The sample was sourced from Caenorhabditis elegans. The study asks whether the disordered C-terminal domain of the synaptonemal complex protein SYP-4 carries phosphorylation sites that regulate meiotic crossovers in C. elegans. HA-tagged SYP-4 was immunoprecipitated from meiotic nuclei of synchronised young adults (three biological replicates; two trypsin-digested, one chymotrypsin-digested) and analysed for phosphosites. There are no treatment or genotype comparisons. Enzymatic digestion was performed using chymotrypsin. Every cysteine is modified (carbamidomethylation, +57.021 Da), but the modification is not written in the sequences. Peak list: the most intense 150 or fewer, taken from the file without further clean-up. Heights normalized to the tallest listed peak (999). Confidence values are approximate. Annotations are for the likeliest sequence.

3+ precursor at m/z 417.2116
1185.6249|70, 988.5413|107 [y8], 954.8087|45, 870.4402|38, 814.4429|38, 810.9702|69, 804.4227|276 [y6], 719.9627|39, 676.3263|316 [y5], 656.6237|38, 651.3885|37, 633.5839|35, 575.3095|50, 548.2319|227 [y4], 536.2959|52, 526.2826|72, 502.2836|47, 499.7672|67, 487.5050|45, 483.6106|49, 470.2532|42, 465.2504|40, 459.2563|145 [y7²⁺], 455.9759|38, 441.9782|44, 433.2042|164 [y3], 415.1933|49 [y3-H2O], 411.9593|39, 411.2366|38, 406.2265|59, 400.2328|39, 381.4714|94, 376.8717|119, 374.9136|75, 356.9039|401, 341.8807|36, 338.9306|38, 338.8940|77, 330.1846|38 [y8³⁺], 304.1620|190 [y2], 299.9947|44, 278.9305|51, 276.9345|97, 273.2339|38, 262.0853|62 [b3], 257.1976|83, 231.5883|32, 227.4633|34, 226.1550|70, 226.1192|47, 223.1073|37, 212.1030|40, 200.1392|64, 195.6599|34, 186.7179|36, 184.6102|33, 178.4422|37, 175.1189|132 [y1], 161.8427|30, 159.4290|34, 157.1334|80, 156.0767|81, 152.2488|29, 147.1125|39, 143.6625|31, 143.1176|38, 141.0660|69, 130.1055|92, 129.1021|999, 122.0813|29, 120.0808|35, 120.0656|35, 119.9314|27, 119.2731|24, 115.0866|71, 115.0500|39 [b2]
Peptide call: GGM[+15.9949]AIKKDEER
Confidence: 99%
Modifications: oxidation on M3
Molecular formula: C50H88N16O19S
Matched intensity: 28%
Cleavages seen: 9 of 10
Protein match: Spliceosome RNA helicase DDX39B homolog (hel-1, Q18212)
Position in protein: 146-156
Measured neutral mass: 1248.613 Da
Specificity: one end was not made by the enzyme